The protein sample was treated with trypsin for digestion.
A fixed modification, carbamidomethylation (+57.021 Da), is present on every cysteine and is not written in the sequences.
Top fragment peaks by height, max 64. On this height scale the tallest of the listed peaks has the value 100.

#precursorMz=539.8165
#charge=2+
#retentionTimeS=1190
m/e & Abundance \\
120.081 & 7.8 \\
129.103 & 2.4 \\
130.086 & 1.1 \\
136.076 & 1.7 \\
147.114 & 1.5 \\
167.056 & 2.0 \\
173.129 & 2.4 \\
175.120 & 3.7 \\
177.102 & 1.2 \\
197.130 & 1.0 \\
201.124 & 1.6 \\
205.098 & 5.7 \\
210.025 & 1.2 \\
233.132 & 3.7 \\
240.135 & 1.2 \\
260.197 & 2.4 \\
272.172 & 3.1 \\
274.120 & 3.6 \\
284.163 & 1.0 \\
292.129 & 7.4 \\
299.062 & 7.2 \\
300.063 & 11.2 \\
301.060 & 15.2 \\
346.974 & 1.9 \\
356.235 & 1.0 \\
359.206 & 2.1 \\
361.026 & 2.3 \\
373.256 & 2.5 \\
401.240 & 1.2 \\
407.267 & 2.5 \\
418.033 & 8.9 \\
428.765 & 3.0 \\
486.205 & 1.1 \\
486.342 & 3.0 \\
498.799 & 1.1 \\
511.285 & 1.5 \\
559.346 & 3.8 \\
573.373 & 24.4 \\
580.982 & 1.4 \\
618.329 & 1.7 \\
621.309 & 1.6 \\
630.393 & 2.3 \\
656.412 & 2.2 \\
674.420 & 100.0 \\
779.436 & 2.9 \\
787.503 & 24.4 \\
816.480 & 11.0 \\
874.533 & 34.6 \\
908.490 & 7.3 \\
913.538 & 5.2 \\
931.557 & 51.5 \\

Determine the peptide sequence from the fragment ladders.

Precursor at m/z 539.8165 and 2+, hence neutral mass 1077.618 Da.

For the y series, read from the C-terminus and start from water plus a proton (19.018):
y1 175.120: +156.102 = R
y3 373.256: +198.136 = possibly V + V
y4 486.342: +113.086 = L/I
y5 573.373: +87.031 = S
y6 674.420: +101.047 = T
y7 787.503: +113.083 = L/I
y8 874.533: +87.030 = S
y9 931.557: +57.024 = G
Taking the last y ion from MH+ leaves 147.07 = F

b series, N-terminal end first, starting from the mass of a proton (1.007):
b2 205.098: +204.091 = a gap that fits F + G (order open)
b3 292.129: +87.031 = S

Result: FGSLTSL[198.136 Da]R, incomplete where a mass is shown. Leu and Ile weigh the same, so both are written L.

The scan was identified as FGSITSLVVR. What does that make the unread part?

198.136 = VV (calculated 198.137)
The whole peptide comes to 1077.618 Da, against 1077.618 measured.

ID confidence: firm, 99%
Peak labels: {"120.08": "immonium F", "173.13": "int. SI-CO", "175.12": "y1", "177.10": "a2", "201.12": "int. SI", "205.10": "b2", "274.12": "b3-H2O", "292.13": "b3", "373.26": "y3", "401.24": "int. TSLV", "428.77": "y8-H2O^2", "486.34": "y4", "573.37": "y5", "656.41": "y6-H2O", "674.42": "y6", "787.50": "y7", "874.53": "y8", "931.56": "y9"}